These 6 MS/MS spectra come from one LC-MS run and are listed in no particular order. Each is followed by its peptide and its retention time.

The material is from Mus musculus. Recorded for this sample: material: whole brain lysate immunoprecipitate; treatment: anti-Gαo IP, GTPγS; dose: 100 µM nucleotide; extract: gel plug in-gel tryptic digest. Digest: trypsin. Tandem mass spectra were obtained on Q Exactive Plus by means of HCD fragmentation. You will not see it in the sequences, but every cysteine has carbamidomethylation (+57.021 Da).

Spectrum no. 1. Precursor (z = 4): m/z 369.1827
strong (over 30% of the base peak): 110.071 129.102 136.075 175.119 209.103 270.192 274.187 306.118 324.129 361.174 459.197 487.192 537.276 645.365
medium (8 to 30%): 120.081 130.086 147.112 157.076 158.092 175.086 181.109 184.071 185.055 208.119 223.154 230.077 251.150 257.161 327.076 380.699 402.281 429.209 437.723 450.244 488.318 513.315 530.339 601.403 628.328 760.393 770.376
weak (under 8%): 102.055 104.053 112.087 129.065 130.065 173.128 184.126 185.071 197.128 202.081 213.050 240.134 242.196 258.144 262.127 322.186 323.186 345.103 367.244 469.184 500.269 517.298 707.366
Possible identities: {"HADYLNDDQKVR": 0.99}
Identified fragments: immonium H at 110.071, immonium R-NH3 at 112.087, immonium Y at 136.075, y(1)-NH3 at 158.092, y(1) at 175.119, a(2) at 181.109, int(ND-CO) at 202.081, b(2) at 209.103, int(ND) at 230.077, y(2)-NH3 at 257.161, y(2) at 274.187, b(3)-H2O at 306.118, y(5)^2 at 323.186, b(3) at 324.129, int(NDD) at 345.103, y(6)^2 at 380.699, y(3) at 402.281, y(7)-NH3^2 at 429.209, y(7)^2 at 437.723, a(4) at 459.197, b(4)-H2O at 469.184, b(4) at 487.192, y(4)-NH3 at 513.315, y(4) at 530.339, y(5) at 645.365, y(6) at 760.393
Retention time: 38.1 min

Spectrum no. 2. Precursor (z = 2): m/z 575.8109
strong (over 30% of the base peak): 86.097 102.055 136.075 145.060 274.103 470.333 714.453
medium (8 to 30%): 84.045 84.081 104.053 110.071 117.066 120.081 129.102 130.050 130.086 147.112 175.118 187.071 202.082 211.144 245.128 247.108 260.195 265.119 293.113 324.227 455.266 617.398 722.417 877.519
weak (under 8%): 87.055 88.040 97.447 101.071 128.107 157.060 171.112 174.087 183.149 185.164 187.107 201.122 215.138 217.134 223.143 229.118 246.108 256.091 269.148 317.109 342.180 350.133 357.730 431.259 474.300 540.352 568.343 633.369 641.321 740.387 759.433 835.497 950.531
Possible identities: {"SGEYPFPLIK": 0.99}
Identified fragments: immonium E-H2O at 84.045, immonium K-NH3 at 84.081, immonium L/I at 86.097, immonium E at 102.055, a(2) at 117.066, immonium F at 120.081, y(1)-H2O at 129.102, y(1)-NH3 at 130.086, immonium Y at 136.075, b(2) at 145.060, y(1) at 147.112, int(PL-CO) at 183.149, int(GE) at 187.071, int(PL) at 211.144, int(PF-CO) at 217.134, int(PF) at 245.128, a(3) at 246.108, b(3)-H2O at 256.091, y(2) at 260.195, int(EY-CO) at 265.119, b(3) at 274.103, int(EY) at 293.113, int(PLI) at 324.227, int(PFP) at 342.180, int(GEY) at 350.133, y(6)^2 at 357.730, int(PFPL) at 455.266, y(4) at 470.333, y(5) at 617.398, y(6) at 714.453, y(7) at 877.519
Retention time: 122.5 min

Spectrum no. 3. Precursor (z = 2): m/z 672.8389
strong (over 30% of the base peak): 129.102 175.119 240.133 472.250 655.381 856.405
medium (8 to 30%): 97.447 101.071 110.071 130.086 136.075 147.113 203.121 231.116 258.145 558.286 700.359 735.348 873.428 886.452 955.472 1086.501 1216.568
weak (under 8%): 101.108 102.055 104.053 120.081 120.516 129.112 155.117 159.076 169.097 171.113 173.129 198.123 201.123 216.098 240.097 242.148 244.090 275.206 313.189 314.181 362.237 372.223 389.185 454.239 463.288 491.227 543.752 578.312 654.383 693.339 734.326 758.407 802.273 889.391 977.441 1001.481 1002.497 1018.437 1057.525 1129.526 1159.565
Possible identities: {"KSQDSVLDPAER": 0.99}
Identified fragments: immonium Q at 101.071, a(1) at 101.108, immonium E at 102.055, immonium R at 129.112, y(1) at 175.119, b(2)-H2O at 198.123, y(4)-H2O at 454.239, y(4) at 472.250, y(6) at 700.359, b(7) at 758.407, b(8)-NH3 at 856.405, b(8) at 873.428, y(8) at 886.452, y(9) at 1001.481, y(10) at 1129.526, y(11) at 1216.568
Retention time: 46.5 min

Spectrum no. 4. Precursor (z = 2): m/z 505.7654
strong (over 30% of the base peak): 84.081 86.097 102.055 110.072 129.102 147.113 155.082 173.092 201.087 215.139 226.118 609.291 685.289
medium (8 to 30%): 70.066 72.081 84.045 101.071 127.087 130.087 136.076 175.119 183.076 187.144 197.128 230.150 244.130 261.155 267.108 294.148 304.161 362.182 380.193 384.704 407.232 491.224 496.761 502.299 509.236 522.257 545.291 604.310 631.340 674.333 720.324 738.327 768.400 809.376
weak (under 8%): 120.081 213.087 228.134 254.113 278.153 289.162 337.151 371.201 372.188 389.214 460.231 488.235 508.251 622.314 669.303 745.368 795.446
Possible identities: {"EIHELQNK": 0.99}
Identified fragments: immonium E-H2O at 84.045, immonium K-NH3 at 84.081, immonium L/I at 86.097, immonium Q at 101.071, a(1) at 102.055, immonium H at 110.072, y(1)-H2O at 129.102, y(1)-NH3 at 130.087, y(1) at 147.113, a(2) at 215.139, y(2)-NH3 at 244.130, y(2) at 261.155, int(HE) at 267.108, b(3)-H2O at 362.182, y(3)-H2O at 371.201, y(3)-NH3 at 372.188, b(3) at 380.193, y(6)^2 at 384.704, y(3) at 389.214, b(4)-H2O at 491.224, precursor-H2O^2 at 496.761, y(4) at 502.299, int(HELQ) at 508.251, b(4) at 509.236, b(5)-H2O at 604.310, b(5) at 622.314, y(5) at 631.340, y(6) at 768.400
Retention time: 26.8 min

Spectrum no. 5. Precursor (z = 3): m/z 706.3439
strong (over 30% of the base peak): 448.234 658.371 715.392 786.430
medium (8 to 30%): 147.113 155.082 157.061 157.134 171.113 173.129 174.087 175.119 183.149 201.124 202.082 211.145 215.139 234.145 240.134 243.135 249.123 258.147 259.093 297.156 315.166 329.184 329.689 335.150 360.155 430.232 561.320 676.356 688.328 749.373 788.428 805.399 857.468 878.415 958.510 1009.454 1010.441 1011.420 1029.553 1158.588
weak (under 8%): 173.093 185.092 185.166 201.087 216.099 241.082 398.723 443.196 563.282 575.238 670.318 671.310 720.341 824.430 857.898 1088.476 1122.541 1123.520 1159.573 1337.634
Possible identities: {"NSIEEEEKEATAAGPIICR": 0.99}
Identified fragments: int(GP) at 155.082, int(AT) at 173.093, int(SI-CO) at 173.129, a(2) at 174.087, y(1) at 175.119, int(PI-CO) at 183.149, int(EA) at 201.087, int(SI) at 201.124, b(2) at 202.082, int(PI) at 211.145, int(IE-CO) at 215.139, int(EK-H2O) at 240.134, int(EE-H2O) at 241.082, int(IE) at 243.135, int(EK) at 258.147, int(EE) at 259.093, b(3)-H2O at 297.156, b(3) at 315.166, int(KEA) at 329.184, y(5)^2 at 329.689, y(2) at 335.150, int(KEAT) at 430.232, y(3) at 448.234, y(4) at 561.320, y(5) at 658.371, y(6) at 715.392, y(7) at 786.430, y(8) at 857.468, y(9) at 958.510, y(10) at 1029.553, b(9) at 1088.476, y(11) at 1158.588
Retention time: 91.9 min

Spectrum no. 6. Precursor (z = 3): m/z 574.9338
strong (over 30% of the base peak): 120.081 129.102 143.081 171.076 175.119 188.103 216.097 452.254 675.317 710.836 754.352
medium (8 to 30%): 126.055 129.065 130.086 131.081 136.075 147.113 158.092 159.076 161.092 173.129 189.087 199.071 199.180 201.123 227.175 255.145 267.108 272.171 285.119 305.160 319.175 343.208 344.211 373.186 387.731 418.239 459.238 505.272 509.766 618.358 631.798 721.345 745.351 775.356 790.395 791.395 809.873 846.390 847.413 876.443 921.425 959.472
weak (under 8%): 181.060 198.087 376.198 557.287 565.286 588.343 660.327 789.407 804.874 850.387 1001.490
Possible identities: {"NTSASDEDERLSVGSR": 0.99}
Identified fragments: int(SA-CO) at 131.081, y(1)-NH3 at 158.092, int(SA) at 159.076, int(TS-CO) at 161.092, int(TS-H2O) at 171.076, int(LS-CO) at 173.129, y(1) at 175.119, a(2) at 188.103, int(TS) at 189.087, b(2)-H2O at 198.087, b(2)-NH3 at 199.071, int(LS) at 201.123, b(2) at 216.097, b(3)-H2O at 285.119, y(3) at 319.175, y(7)^2 at 387.731, y(4) at 418.239, y(8)^2 at 452.254, y(5) at 505.272, y(9)^2 at 509.766, y(10)-H2O^2 at 565.286, y(6) at 618.358, y(11)^2 at 631.798, y(12)^2 at 675.317, y(13)^2 at 710.836, y(14)-H2O^2 at 745.351, y(14)^2 at 754.352, y(15)^2 at 804.874, y(9)-NH3 at 1001.490
Retention time: 44.0 min